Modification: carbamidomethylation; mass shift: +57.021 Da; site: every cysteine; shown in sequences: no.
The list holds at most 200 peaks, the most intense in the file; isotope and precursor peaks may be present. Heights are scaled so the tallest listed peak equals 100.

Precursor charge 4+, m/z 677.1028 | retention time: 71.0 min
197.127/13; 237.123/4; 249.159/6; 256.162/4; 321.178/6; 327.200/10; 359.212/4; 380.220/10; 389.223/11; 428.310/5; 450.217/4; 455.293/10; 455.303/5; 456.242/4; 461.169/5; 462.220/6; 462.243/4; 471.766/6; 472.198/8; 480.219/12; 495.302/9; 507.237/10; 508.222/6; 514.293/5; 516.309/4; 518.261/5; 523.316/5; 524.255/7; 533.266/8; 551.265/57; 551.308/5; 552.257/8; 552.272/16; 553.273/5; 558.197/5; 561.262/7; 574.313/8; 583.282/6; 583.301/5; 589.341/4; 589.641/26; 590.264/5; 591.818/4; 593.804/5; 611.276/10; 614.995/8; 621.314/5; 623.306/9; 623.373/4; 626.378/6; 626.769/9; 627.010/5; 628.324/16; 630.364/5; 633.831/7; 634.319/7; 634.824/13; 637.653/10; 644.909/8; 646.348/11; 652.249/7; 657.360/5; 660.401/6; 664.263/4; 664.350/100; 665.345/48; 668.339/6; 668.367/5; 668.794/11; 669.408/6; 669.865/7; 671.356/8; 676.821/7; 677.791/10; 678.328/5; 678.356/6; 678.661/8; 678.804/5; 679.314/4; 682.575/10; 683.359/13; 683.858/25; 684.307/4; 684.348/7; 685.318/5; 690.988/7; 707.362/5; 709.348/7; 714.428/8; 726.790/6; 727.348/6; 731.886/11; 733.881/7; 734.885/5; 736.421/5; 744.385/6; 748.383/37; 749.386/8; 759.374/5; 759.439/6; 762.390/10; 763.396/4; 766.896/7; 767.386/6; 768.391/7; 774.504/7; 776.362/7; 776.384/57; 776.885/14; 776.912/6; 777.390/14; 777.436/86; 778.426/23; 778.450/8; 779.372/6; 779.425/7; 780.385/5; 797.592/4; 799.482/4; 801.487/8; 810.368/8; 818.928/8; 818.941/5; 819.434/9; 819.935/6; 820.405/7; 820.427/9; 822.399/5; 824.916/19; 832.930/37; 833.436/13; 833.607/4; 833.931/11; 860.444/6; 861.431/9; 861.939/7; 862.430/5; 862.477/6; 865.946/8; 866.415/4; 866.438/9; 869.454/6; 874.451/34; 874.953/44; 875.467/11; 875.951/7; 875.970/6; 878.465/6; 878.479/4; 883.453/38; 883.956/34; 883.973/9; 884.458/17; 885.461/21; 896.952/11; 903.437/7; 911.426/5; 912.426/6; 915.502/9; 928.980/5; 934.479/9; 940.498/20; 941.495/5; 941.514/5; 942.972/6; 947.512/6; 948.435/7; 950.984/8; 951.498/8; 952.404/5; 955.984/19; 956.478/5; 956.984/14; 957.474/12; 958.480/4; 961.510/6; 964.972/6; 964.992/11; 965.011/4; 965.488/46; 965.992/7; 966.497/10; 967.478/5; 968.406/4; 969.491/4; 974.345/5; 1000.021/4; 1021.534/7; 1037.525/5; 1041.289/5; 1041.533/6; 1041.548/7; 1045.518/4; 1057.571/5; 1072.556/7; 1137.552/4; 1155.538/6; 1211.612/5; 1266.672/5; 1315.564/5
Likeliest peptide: KLNVSSDTVQHGVEGLTYLLTESSK (prob. 99%)
Mods: none
Calculated monoisotopic mass: 2704.3919 Da
Bond coverage: 13 of 24
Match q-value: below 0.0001
Source protein: COMM domain-containing protein 2 (COMMD2, Q86X83)
Protein's organism: Homo sapiens
Measured neutral mass: 2704.382 Da
Labelled peaks: 321.18 (y3) | 327.20 (internal LNV) | 380.22 (y7-H2O²⁺) | 389.22 (y7²⁺) | 450.22 (y4) | 455.29 (b4) | 462.24 (y8-NH3²⁺) | 533.27 (y5-H2O) | 551.27 (y5) | 552.27 (y5 isotope) | 553.27 (y5 2nd isotope) | 633.83 (b12²⁺) | 646.35 (y6-H2O) | 664.35 (y6) | 683.36 (b13²⁺) | 727.35 (b7-NH3) | 744.39 (b7) | 767.39 (b15-H2O²⁺) | 776.38 (b15²⁺) | 776.89 (b15²⁺ isotope) | 777.39 (b15²⁺ 2nd isotope) | 777.44 (y7) | 832.93 (b16²⁺) | 833.44 (b16²⁺ isotope) | 833.93 (b16²⁺ 2nd isotope) | 874.45 (b17-H2O²⁺) | 874.95 (b17-NH3²⁺) | 883.45 (b17²⁺) | 883.96 (b17²⁺ isotope) | 884.46 (b17²⁺ 2nd isotope) | 940.50 (y8) | 941.50 (y8 isotope) | 955.98 (b18-H2O²⁺) | 956.48 (b18-H2O²⁺ isotope) | 964.99 (b18²⁺) | 1021.53 (b19²⁺) | 1041.55 (y9) | 1072.56 (b10)

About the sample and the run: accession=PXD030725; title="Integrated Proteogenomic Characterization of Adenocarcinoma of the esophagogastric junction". Sample origin: Homo sapiens. Sample details: material: esophagogastric junction tissue. Enzymatic digestion was performed using trypsin. Source instrument: autoflex.